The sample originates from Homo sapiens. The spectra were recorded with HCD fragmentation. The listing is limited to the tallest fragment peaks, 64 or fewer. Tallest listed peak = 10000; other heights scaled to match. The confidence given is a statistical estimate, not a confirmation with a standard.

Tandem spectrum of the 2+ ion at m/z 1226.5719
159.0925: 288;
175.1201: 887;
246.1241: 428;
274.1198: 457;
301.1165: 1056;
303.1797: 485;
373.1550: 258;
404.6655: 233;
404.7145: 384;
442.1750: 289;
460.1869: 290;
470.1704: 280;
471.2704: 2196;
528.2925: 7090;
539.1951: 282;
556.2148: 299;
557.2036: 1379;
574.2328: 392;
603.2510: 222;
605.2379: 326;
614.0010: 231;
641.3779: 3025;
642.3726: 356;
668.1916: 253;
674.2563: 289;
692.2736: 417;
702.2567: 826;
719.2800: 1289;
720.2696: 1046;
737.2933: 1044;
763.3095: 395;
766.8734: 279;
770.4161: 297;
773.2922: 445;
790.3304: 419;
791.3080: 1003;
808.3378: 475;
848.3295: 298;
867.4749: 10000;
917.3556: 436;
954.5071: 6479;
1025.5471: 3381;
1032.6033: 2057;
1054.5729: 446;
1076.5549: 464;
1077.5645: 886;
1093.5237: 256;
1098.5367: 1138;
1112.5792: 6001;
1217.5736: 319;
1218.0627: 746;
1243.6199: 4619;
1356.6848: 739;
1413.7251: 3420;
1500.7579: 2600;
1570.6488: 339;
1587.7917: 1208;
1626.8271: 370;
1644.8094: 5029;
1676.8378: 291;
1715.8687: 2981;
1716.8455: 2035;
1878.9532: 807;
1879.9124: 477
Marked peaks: 175.1201 -> y(1)+ +R | 303.1797 -> y(2)+ +Q | 471.2704 -> y(4)+ +PA | 528.2925 -> y(5)+ +G | 641.3779 -> y(6)+ +L | 770.4161 -> y(7)+ +E | 867.4749 -> y(8)+ +P | 954.5071 -> y(9)+ +S | 1025.5471 -> y(10)+ +A | 1112.5792 -> y(11)+ +S | 1243.6199 -> y(12)+ +M | 1413.7251 -> y(14)+ +GL | 1500.7579 -> y(15)+ +S | 1587.7917 -> y(16)+ +S | 1644.8094 -> y(17)+ +G | 274.1198 -> b(2)+ +SW | 460.1869 -> b(4)+ +GE | 574.2328 -> b(5)+ +N | 737.2933 -> b(6)+ +Y | 808.3378 -> b(7)+ +A | 442.1750 -> b(4)-H2O+ | 556.2148 -> b(5)-H2O+ | 557.2036 -> b(5)-NH3+ | 719.2800 -> b(6)-H2O+ | 720.2696 -> b(6)-NH3+ | 791.3080 -> b(7)-NH3+ | 848.3295 -> b(8)-NH3+ | 246.1241 -> a(2)+ | 1217.5736 -> precursor-H2O++ | 1218.0627 -> precursor-NH3++ | 301.1165 -> internal GEN | 373.1550 -> internal WGE | 159.0925 -> W immonium
Top candidate: SWGENYAGSSGLMSASPELGPAQR
Assignment confidence: near certain, 99%
Formula: C104H158N30O37S; Calculated mass: 2451.1125 Da; Protein: 4'-phosphopantetheine phosphatase (PANK4, Q9NVE7); Protein positions: 378-401; Observed mass: 2451.129 Da; Order not shown by the fragments: S1-W2, G3-E4, G11-L12, P21-A22